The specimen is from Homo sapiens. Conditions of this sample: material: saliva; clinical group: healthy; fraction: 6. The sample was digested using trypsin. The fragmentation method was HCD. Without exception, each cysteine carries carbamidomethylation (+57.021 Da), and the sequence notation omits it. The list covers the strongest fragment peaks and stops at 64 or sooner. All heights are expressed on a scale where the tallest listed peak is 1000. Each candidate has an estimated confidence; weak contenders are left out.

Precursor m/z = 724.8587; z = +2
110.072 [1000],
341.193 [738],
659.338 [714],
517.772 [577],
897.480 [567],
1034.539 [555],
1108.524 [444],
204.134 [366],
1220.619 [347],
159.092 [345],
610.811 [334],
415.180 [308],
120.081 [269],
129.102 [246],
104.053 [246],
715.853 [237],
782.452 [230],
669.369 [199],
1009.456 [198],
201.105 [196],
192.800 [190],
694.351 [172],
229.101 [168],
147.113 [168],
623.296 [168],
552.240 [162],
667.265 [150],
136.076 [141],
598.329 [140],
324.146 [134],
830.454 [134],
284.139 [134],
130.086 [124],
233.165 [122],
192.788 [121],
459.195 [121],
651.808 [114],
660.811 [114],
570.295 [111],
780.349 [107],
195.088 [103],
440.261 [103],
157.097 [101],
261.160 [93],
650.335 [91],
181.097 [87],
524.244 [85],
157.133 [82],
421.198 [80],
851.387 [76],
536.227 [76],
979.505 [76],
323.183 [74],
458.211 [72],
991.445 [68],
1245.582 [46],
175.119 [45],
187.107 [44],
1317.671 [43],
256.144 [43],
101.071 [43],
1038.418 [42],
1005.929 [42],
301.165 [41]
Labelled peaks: 147.113 = y1+, 204.134 = y2+, 341.193 = y3+, 440.261 = y4+, 598.329 = y6+, 669.369 = y7+, 782.452 = y8+, 897.480 = y9+, 1034.539 = y10+, 517.772 = y10++, 1220.619 = y11+, 610.811 = y11++, 1317.671 = y12+, 659.338 = y12++, 229.101 = b2+, 415.180 = b3+, 552.240 = b4+, 667.265 = b5+, 780.349 = b6+, 851.387 = b7+, 1009.456 = b9+, 1108.524 = b10+, 1245.582 = b11+, 623.296 = b11++, 651.808 = b12++, 129.102 = y1-H2O+, 130.086 = y1-NH3+, 187.107 = y2-NH3+, 323.183 = y3-H2O+, 650.335 = y12-H2O++, 991.445 = b9-H2O+, 201.105 = a2+, 524.244 = a4+, 715.853 = parent-H2O++, 195.088 = internal-HG, 256.144 = internal-PW-CO, 284.139 = internal-PW, 324.146 = internal-WH, 421.198 = internal-PWH, 536.227 = internal-PWHD, 104.053 = Imm-M, 110.072 = Imm-H, 159.092 = Imm-W
Call: MPWHDIASAVHGK (0.99)
Mods: none
Mass error: -0.1 ppm
Protein match: Phospholipase D1 (PLD1, Q13393)
Position in protein: 676-688
Measured neutral mass: 1447.703 Da
Stretches of unproven order: S8-A9